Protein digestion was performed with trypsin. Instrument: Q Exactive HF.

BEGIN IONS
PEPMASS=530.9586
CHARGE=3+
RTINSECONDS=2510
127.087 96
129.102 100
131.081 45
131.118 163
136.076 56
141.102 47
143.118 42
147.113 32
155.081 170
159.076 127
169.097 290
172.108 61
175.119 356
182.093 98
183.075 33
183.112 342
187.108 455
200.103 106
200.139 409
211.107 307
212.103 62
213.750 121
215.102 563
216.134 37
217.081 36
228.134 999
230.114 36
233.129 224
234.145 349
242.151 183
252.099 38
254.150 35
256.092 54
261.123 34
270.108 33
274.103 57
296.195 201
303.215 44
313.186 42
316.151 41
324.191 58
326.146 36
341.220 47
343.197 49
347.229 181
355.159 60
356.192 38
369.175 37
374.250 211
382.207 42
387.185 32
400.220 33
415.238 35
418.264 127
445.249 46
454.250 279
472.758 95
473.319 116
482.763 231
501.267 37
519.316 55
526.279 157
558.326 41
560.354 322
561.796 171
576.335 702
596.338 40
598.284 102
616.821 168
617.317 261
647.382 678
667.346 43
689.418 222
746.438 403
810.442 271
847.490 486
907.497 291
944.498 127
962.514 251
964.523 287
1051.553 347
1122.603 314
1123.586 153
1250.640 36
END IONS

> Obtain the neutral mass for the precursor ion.
By the relation M = (m/z − 1.00728) × 3, M is 1589.854 Da.

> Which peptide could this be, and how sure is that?
LNIQASGPYSSVAKR, 0.99

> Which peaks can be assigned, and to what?
  127.087 internal GP-CO
  131.081 internal AS-CO
  136.076 imm. Y
  155.081 internal GP
  159.076 internal AS
  169.097 internal SV-H2O
  172.108 internal QA-CO
  175.119 y1
  187.108 internal SV
  200.103 internal QA
  200.139 a2
  211.107 b2-NH3
  228.134 b2
  233.129 internal PY-CO
  242.151 internal IQ
  261.123 internal PY
  303.215 y2
  313.186 internal IQA
  324.191 y6^2
  341.220 b3
  356.192 internal NIQ
  374.250 y3
  400.220 internal IQAS
  445.249 y8-H2O^2
  454.250 y8^2
  473.319 y4
  482.763 y9^2
  526.279 y10^2
  560.354 y5
  561.796 y11^2
  616.821 y12-H2O^2
  617.317 y12-NH3^2
  647.382 y6
  667.346 b7-NH3
  810.442 y7
  907.497 y8
  944.498 b9
  964.523 y9
  1051.553 y10
  1122.603 y11
  1250.640 y12

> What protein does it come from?
Jacalin-type lectin domain-containing protein (DPMN_031971, A0A9D4RJL3), residues 117 to 131 (shared; other genes: 3).